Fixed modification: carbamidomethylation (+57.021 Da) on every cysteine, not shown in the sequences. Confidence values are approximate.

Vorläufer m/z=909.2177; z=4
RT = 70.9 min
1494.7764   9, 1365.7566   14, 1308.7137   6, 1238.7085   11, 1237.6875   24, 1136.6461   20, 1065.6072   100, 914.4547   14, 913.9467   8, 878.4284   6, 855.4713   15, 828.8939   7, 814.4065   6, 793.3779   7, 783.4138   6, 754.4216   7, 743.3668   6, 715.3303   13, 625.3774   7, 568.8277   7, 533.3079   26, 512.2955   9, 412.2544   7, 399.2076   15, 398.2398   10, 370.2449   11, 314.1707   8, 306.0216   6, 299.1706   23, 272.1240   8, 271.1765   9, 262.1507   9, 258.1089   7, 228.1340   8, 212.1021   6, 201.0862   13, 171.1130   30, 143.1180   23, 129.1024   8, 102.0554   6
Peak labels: immonium E (102.06), a2 (143.12), b2 (171.11), internal-EA (201.09), internal-AGV (228.13), internal-AEG (258.11), y2 (262.15), a4 (271.18), internal-EAA (272.12), b4 (299.17), internal-ELA (314.17), a5 (370.24), b5 (398.24), y3 (399.21), y4 (512.30), y9++ (533.31), y10++ (568.83), y5 (625.38), y6 (754.42), y15++ (783.41), y7 (855.47), b17++ (878.43), b18++ (913.95), b18++ isotope (914.45), y9 (1065.61), y10 (1136.65), y11 (1237.69), y12 (1308.71), y13 (1365.76), y14 (1494.78)
Peptide call: VAAGVLCELAQDKEAAEAIEAEGATAPLTELLHSR, secure, 99%
Calculated mass: 3632.8356 Da; Precursor error: +1.7 ppm; Share of listed intensity explained: 85%; Bonds covered: 18 of 34; From protein: Catenin beta-1 (CTNNB1, P35222); Location: 613-647; Protein's organism: Homo sapiens; Measured neutral mass: 3632.842 Da; Order taken from the database: V1-A2, A3-G4, L6-E17, I19-E20, P27-L28, S34-R35

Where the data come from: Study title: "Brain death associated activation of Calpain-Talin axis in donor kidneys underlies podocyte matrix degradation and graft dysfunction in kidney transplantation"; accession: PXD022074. Sample from Homo sapiens. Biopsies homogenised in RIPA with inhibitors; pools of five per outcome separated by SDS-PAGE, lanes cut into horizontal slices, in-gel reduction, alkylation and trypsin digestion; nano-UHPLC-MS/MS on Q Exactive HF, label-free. Sample conditions: run type: fraction series; material: kidney cortex biopsy, pooled; fraction: gel slice 08. Enzyme: trypsin. Recorded on Q Exactive HF.